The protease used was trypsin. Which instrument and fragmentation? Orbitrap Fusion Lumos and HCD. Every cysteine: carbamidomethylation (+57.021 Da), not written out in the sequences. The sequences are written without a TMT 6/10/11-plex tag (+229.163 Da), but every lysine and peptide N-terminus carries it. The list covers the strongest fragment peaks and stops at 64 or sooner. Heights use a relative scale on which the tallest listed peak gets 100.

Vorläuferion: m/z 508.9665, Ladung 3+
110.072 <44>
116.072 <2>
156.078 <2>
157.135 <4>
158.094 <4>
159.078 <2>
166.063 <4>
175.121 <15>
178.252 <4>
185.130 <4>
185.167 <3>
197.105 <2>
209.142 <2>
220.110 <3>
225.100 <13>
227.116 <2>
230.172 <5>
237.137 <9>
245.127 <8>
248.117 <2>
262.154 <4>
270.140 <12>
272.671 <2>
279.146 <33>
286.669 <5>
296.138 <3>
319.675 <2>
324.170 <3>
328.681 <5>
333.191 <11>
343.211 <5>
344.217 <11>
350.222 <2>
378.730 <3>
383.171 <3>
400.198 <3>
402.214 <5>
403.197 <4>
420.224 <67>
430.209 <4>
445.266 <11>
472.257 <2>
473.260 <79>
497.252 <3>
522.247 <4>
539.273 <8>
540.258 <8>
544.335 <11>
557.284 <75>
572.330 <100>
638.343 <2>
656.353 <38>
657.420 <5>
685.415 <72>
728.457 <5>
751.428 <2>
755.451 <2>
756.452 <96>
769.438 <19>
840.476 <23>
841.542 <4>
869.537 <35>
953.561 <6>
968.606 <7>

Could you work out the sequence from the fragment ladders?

Precursor (3+) at m/z 508.9665: neutral mass 1523.878 Da.

Beginning at water plus a proton (19.018), read the y ions from the C-terminus:
y1 175.121: +156.103 = R
y2 262.154: +87.033 = S
y3 333.191: +71.037 = A
y4 420.224: +87.033 = S
y5 557.284: +137.060 = H
y6 656.353: +99.069 = V
y7 769.438: +113.085 = L/I
y8 840.476: +71.038 = A
y9 953.561: +113.085 = L/I
Subtracting the last y ion from MH+: 571.32 = a gap that may be R + W, after taking off the terminal +229.16 (this step gives no order)

b series | from N-terminus | start H+ (1.007):
b1 344.217: +343.210 = N with the terminal +229.16
b2 473.260: +129.043 = E
b3 572.330: +99.070 = V
b4 685.415: +113.085 = L/I
b5 756.452: +71.037 = A
b6 869.537: +113.085 = L/I
b7 968.606: +99.069 = V

With a calculated mass of 1523.862 Da, NEVIALVHSASR is the matched peptide. The ladders do not distinguish L from I.

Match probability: 99%
Peak annotations:
110.072,immonium H
157.135,internal IA-28
158.094,y1-17
159.078,internal SA
175.121,y1
185.130,internal IA
197.105,internal HS-28
209.142,internal VH-28
225.100,internal HS
230.172,whole tag
237.137,internal VH
245.127,y2-17
262.154,y2
270.140,y5-18(2+)
279.146,y5(2+)
296.138,internal HSA
319.675,y6-18(2+)
324.170,internal VHS
328.681,y6(2+)
333.191,y3
344.217,b1
350.222,internal LVH
383.171,internal HSAS
402.214,y4-18
403.197,y4-17
420.224,y4
445.266,a2
473.260,b2
539.273,y5-18
540.258,y5-17
544.335,a3
557.284,y5
572.330,b3
638.343,y6-18
656.353,y6
657.420,a4
685.415,b4
728.457,a5
751.428,y7-18
756.452,b5
769.438,y7
840.476,y8
841.542,a6
869.537,b6
953.561,y9
968.606,b7